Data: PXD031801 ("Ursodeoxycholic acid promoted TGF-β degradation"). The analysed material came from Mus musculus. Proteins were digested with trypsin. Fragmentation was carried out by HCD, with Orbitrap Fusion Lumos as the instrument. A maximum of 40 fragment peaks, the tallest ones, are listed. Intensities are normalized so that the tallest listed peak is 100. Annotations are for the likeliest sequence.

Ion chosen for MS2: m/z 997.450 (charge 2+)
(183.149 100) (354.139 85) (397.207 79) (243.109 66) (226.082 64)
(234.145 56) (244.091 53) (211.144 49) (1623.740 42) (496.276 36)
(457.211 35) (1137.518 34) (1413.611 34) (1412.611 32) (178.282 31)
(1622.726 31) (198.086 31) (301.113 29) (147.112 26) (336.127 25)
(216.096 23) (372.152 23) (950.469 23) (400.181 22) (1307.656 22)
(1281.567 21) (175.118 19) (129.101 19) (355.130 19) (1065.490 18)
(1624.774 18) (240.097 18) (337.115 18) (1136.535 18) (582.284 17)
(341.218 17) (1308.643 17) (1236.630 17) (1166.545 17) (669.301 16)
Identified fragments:
y1	147.112
y2	234.145
y3	397.207
y4	496.276
y8	950.469
y9	1065.490
y10	1166.545
y11	1281.567
y12	1412.611
y14	1622.726
b2	244.091
b3	372.152
b5	582.284
y1-H2O	129.101
b2-H2O	226.082
b3-H2O	354.139
b3-NH3	355.130
a2	216.096
int(PI-CO)	183.149
int(PI)	211.144
int(PIMD)	457.211
y12 isotope	1413.611
y14 isotope	1623.740
ID: (+27.99)-NTQPIMDTDGSYFVYSK
Probability: 70%
Alternative assignments: NT(+27.99)QPIMDTDGSYFVYSK, 15%
Too few site-determining ions to place the modification firmly.
Neutral mass: 1992.885 Da